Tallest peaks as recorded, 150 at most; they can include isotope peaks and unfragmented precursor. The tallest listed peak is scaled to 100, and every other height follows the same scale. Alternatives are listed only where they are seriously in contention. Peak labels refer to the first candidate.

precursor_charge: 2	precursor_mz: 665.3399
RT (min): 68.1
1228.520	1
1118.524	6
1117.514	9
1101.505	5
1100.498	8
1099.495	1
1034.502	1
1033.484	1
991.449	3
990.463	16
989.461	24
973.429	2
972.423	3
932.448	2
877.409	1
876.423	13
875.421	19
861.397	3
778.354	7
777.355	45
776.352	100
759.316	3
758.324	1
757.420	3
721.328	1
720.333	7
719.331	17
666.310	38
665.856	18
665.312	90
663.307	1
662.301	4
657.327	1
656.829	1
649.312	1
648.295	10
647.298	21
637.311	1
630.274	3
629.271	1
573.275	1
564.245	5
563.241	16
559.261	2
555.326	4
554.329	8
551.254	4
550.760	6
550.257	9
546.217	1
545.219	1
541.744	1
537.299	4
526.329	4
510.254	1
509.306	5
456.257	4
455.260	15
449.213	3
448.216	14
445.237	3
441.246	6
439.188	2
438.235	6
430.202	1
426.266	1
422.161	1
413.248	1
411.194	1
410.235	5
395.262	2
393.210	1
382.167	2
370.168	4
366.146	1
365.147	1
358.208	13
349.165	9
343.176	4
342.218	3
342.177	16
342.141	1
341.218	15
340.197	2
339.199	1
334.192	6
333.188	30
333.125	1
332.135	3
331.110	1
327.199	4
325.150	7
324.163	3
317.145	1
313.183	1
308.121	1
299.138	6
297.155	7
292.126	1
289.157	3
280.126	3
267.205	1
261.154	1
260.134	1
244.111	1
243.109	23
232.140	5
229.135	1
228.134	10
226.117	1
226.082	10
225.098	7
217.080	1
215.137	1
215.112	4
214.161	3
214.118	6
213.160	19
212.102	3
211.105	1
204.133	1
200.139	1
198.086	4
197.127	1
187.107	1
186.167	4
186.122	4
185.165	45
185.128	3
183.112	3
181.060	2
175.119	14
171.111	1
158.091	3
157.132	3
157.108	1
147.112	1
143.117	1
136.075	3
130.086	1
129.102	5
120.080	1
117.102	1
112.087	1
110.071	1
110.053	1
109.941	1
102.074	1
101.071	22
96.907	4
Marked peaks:
ion	m/z
y1	175.119
y2	232.140
y3	333.188
y4	448.216
y5	563.241
y7	719.331
y8	776.352
y9	875.421
y10	989.461
y11	1117.514
y11^2+	559.261
b2	213.160
b3	341.218
b4	455.260
b5	554.329
y1-H2O	157.108
y1-NH3	158.091
y2-NH3	215.112
y4-H2O	430.202
y5-NH3	546.217
y11-NH3	1100.498
y11-H2O^2+	550.257
b4-NH3	438.235
b5-NH3	537.299
a2	185.165
p-NH3^2+	656.829
internal NV-CO	186.122
internal VQ-CO	200.139
internal NV	214.118
internal DT	217.080
internal VQ	228.134
internal QN	243.109
internal VQN	342.177
internal VQNV	441.246
immonium Q	101.071
immonium R-NH3	112.087
immonium Q iso1	102.074
a2 iso1	186.167
b2 iso1	214.161
internal VQ iso1	229.135
internal QN iso1	244.111
y3 iso1	334.192
y11-H2O^2+ iso1	550.760
y5 iso1	564.245
y7 iso1	720.333
y8 iso1	777.355
y8 iso2	778.354
y9 iso1	876.423
y10 iso1	990.463
y11-NH3 iso1	1101.505
y11 iso1	1118.524
Suggested sequence: IVQNVGGVDDTGR
Estimated confidence: confident
Precursor mass error: -2.4 ppm | Intensity explained: 60% | Precursor neutral mass: 1328.665 Da | Order taken from the database: I1-V2, G7-V8

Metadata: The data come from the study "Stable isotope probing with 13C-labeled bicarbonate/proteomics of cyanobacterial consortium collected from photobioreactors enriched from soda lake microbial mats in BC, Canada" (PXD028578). Cell pellets lysed in SDT buffer with bead beating and heating; FASP tryptic digestion; nanoLC on 50 cm PepMap C18 column, 260 min gradient, Q Exactive Plus Orbitrap; 13C/12C of peptides by Calis-p. Recorded for this sample: organism: cyanobacterial consortium (Candidatus Phormidium alkaliphilum with heterotrophic bacteria); material: cell pellet; treatment: 13C-bicarbonate (2% 13C); setting: stirred photobioreactor, 16:8 h light:dark. Proteins were proteolysed with trypsin. Precursors were fragmented using HCD.